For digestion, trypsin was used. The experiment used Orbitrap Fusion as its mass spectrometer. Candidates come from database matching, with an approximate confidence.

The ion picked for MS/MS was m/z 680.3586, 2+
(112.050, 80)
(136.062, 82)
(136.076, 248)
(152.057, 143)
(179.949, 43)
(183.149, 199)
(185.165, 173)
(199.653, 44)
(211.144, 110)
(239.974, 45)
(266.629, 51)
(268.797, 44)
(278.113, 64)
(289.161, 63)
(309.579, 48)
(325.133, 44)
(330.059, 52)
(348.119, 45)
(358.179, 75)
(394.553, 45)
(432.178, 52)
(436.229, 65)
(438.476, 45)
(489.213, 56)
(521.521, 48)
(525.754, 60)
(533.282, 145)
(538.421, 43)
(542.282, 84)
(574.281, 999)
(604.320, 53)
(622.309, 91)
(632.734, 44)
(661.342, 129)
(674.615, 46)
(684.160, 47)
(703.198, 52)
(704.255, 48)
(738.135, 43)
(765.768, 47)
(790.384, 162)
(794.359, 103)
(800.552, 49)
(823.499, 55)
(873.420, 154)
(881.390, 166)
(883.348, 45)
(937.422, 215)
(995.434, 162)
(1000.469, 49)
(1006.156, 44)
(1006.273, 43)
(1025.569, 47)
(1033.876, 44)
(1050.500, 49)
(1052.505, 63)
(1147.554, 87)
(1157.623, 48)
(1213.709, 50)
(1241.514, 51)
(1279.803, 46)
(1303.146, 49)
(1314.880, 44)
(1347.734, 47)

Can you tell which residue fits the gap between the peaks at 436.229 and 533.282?
A difference of 97.053 is observed; it matches proline (P), residue mass 97.053.

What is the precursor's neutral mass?
The expression (m/z − 1.00728) × 2 evaluates to 1358.703 Da.

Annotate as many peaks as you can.
436.229 y3, 533.282 y4, 604.320 y5, 661.342 y6, 790.384 y7, 937.422 y8, 1050.500 y9, 525.754 y9++, 1147.554 y10, 574.281 y10++, 873.420 y8-CH4SO, 542.282 y10-CH4SO++, 185.165 a2, 358.179 int. PIM[+15.9949]

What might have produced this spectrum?
- LVPIM[+15.9949]EGAPNFR (confidence 0.99)